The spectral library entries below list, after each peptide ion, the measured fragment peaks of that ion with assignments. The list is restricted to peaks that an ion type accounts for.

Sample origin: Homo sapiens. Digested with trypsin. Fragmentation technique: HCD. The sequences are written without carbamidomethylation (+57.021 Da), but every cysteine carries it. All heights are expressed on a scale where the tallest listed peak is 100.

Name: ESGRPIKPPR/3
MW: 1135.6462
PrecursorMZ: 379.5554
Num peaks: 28
112.087 2 imm. R-NH3
158.093 2 y1-NH3
175.119 30 y1
185.116 23 y3++
189.087 3 a2
199.072 3 b2-H2O
206.601 5 b4-H2O++
214.130 2 internal GR
255.146 2 y2-NH3
272.172 25 y2
301.162 3 internal SGR
351.215 7 y3-H2O
352.198 5 y3-NH3
354.232 2 y6++
369.225 100 y3
373.553 42 precursor-H2O+++
412.194 45 b4-H2O
424.243 3 b8-H2O++
452.284 3 y8-NH3++
460.795 18 y8++
495.800 3 y9-NH3++
497.320 13 y4
504.309 34 y9++
509.246 6 b5-H2O
610.403 2 y5
622.331 42 b6-H2O
707.458 8 y6
750.428 12 b7-H2O
Chance of being right: 99%